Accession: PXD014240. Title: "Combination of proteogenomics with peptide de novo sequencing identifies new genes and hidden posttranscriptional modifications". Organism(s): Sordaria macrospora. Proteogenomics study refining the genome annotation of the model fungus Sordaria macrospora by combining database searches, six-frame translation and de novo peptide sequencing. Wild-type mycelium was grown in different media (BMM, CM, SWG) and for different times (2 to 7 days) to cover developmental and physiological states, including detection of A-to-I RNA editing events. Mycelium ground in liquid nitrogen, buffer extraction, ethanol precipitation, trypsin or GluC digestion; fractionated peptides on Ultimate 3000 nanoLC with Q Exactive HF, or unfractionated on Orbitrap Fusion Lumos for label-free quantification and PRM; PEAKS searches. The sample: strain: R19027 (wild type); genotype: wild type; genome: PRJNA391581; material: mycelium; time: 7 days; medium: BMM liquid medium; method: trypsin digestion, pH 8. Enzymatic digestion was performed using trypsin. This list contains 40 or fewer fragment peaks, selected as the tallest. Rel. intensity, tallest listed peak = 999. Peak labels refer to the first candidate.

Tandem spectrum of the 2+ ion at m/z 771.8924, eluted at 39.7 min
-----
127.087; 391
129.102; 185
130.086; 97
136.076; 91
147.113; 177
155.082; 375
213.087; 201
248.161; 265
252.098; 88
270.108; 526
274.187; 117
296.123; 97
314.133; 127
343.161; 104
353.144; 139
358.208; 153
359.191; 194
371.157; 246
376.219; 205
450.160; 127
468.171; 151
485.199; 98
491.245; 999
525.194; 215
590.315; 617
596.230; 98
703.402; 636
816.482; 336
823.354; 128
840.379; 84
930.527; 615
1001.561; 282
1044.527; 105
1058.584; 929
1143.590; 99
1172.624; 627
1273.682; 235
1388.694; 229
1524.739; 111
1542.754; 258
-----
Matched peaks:
147.113 → y1
248.161 → y2
376.219 → y3
491.245 → y4
590.315 → y5
703.402 → y6
816.482 → y7
930.527 → y8
1001.561 → y9
1058.584 → y10
1172.624 → y11
1273.682 → y12
1388.694 → y13
155.082 → b2
270.108 → b3
371.157 → b4
485.199 → b5
840.379 → b9
129.102 → y1-H2O
130.086 → y1-NH3
358.208 → y3-H2O
359.191 → y3-NH3
252.098 → b3-H2O
353.144 → b4-H2O
468.171 → b5-NH3
525.194 → b6-NH3
596.230 → b7-NH3
823.354 → b9-NH3
127.087 → a2
343.161 → a4
213.087 → PD internal
296.123 → PDT-H2O internal
314.133 → PDT internal
Best candidate: GPDTNGANLLVDQTK
Conf.: 0.99
Modifications: none | Chemical formula: C64H107N19O25 | Error: +1.1 ppm | Share of listed intensity explained: 92% | Backbone bonds with an ion: 13 of 14 | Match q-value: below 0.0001 | Protein's organism: Sordaria macrospora | Observed mass: 1541.770 Da | Cleavage: one end was not made by the enzyme